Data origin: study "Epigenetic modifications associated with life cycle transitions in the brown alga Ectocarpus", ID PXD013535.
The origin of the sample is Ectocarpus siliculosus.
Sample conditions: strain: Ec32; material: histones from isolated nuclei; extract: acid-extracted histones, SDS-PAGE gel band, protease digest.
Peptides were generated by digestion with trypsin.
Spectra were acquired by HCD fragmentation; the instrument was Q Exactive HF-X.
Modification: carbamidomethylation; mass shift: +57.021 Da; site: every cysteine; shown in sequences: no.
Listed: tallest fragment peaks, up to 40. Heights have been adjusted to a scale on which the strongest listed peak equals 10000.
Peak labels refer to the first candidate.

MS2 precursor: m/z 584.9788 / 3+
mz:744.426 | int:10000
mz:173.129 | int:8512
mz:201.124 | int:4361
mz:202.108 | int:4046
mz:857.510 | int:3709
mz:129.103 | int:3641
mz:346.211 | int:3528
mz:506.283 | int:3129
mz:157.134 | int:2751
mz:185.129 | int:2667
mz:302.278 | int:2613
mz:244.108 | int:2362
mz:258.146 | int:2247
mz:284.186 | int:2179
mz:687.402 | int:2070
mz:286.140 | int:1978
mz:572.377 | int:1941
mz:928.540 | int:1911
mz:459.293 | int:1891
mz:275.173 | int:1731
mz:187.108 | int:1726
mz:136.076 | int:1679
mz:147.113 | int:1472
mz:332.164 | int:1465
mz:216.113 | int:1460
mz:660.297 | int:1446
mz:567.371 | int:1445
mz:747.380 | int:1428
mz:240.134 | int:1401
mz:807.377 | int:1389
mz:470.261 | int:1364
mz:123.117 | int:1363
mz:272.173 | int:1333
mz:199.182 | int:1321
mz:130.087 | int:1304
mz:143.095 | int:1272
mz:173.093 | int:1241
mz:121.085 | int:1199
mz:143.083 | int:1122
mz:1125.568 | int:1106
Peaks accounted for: y1-H2O at 129.103, y1-NH3 at 130.087, y1 at 147.113, AL-CO internal at 157.134, a2 at 173.129, AL internal at 185.129, b2 at 201.124, y2-NH3 at 258.146, y2 at 275.173, LGD internal at 286.140, y3 at 346.211, y4 at 459.293, y5 at 572.377, b7-H2O at 660.297, y6 at 687.402, y7 at 744.426, b8-H2O at 807.377, y8 at 857.510, y9 at 928.540
Likeliest peptide: SLTSMTGFALGDLLAQK (very strong, 99%)
PTMs: none | Calculated mass: 1751.9128 Da | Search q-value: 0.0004 | Neutral mass: 1751.915 Da